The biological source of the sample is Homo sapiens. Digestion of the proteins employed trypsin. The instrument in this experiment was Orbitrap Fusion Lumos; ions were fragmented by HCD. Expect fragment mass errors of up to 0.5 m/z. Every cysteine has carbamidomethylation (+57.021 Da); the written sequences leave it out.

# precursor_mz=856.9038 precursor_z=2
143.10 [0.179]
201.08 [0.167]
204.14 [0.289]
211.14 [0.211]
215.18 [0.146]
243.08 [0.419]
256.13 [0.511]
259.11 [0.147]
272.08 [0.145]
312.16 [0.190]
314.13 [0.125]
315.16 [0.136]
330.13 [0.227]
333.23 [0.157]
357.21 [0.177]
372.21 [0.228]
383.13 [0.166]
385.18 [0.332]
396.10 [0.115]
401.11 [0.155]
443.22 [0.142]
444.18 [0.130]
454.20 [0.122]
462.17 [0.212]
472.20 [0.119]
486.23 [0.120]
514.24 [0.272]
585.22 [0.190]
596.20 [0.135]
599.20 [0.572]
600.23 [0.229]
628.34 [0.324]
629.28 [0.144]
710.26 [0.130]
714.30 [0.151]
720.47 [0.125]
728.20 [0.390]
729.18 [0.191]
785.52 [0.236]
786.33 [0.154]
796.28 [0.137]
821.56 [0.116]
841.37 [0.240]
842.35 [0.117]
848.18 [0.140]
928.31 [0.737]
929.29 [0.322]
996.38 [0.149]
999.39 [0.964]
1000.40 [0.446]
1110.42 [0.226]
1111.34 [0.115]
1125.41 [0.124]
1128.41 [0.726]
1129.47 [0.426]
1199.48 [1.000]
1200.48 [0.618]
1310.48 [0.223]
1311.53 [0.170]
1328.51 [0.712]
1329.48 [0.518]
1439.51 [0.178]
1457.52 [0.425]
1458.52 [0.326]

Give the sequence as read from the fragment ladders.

Precursor m/z = 856.9038, charge = 2+, neutral mass = 1711.793 Da.

y series from the C-terminal end, starting value H2O + H+ (19.018):
y2 204.14: +185.12 = maybe A + N, or G + K/Q; order not shown
y3 333.23: +129.09 = E
y4 462.17: +128.94 = E
y5 599.20: +137.03 = H
y6 728.20: +129.00 = E
y7 841.37: +113.17 = L/I
y8 928.31: +86.94 = S
y9 999.39: +71.08 = A
y10 1128.41: +129.02 = E
y11 1199.48: +71.07 = A
y12 1328.51: +129.03 = E
y13 1457.52: +129.01 = E
From the last y ion up to MH+: 255.28 = maybe R + V; order not shown

b-ion ladder, read starting at the N-terminus, from a single proton (1.007):
b2 143.10: +142.09 = a mass that would fit A + A
b3 256.13: +113.03 = L/I
b4 385.18: +129.05 = E
b5 514.24: +129.06 = E
b6 585.22: +70.98 = A
b7 714.30: +129.08 = E

That gives <142.09>LEEAEASLEHEE<185.12>; these steps do not settle the rest. Each L may be isoleucine.

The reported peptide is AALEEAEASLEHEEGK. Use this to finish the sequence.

- AA: calculated 142.074, observed 142.09
- GK: calculated 185.116, observed 185.12
The whole peptide comes to 1711.790 Da, against 1711.793 measured.

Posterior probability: 99%
Explained peaks: y2 204.14 | y3 333.23 | y4 462.17 | y5 599.20 | y6 728.20 | y7 841.37 | y8 928.31 | y9 999.39 | y10 1128.41 | y11 1199.48 | y12 1328.51 | y13 1457.52 | y15++ 821.56 | b2 143.10 | b3 256.13 | b4 385.18 | b5 514.24 | b6 585.22 | b7 714.30 | y3-H2O 315.16 | y6-H2O 710.26 | y10-H2O 1110.42 | y12-H2O 1310.48 | a4 357.21 | a5 486.23 | y6 13C 729.18 | y7 13C 842.35 | y8 13C 929.29 | y9 13C 1000.40 | y10-H2O 13C 1111.34 | y10 13C 1129.47 | y11 13C 1200.48 | y12 13C 1329.48 | y13 13C 1458.52